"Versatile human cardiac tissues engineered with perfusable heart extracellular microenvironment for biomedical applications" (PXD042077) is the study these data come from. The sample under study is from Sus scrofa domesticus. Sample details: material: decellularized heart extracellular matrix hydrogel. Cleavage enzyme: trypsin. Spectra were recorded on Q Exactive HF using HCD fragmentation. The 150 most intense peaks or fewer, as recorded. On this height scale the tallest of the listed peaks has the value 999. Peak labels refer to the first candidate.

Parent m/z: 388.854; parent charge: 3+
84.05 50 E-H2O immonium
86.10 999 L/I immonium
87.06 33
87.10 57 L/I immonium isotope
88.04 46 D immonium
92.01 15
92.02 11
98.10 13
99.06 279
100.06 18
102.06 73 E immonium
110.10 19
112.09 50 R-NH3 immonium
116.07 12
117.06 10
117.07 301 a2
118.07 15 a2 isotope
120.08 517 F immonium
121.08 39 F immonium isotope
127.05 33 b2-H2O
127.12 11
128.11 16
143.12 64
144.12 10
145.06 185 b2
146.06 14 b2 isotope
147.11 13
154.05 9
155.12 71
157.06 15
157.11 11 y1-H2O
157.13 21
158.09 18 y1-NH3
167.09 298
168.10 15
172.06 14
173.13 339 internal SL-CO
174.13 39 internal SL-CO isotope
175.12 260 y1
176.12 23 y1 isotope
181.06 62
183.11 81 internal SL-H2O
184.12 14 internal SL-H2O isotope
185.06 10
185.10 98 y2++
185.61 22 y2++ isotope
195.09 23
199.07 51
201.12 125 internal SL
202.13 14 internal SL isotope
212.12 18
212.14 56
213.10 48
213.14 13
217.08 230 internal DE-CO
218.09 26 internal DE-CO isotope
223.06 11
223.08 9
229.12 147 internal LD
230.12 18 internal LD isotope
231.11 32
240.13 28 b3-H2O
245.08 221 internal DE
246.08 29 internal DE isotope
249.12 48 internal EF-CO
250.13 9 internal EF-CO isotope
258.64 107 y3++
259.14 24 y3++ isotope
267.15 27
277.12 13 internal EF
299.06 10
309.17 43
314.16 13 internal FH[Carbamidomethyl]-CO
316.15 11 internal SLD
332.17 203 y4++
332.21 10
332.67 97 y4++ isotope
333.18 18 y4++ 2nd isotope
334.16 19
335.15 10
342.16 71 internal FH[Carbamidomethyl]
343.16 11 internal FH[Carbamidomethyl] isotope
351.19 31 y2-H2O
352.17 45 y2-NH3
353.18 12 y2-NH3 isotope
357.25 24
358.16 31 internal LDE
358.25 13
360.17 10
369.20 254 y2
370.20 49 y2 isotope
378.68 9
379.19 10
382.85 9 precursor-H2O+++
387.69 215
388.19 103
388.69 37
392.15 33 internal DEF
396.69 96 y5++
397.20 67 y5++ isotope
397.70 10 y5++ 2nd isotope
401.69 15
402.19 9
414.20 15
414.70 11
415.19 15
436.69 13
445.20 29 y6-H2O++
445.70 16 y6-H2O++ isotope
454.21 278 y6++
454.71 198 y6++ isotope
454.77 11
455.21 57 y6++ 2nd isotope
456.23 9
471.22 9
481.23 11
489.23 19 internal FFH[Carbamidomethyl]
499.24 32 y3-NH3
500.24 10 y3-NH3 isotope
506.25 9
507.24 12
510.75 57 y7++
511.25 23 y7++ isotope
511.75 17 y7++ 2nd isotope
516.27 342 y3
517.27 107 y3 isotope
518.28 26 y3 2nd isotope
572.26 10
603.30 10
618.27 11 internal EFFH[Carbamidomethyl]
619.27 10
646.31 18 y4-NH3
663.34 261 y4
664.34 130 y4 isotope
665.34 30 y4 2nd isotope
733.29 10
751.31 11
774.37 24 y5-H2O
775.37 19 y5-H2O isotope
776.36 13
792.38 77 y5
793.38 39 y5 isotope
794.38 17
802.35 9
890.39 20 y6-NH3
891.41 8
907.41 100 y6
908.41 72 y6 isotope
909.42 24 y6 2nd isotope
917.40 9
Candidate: GSLDEFFH[Carbamidomethyl]R, 90%
Modified residues: carbamidomethylation on H8
Theoretical neutral mass: 1163.5360 Da
Share of listed intensity explained: 78%
Cleavages seen: 7 of 8
Precursor neutral mass: 1163.540 Da
Stretches of unproven order: G1-S2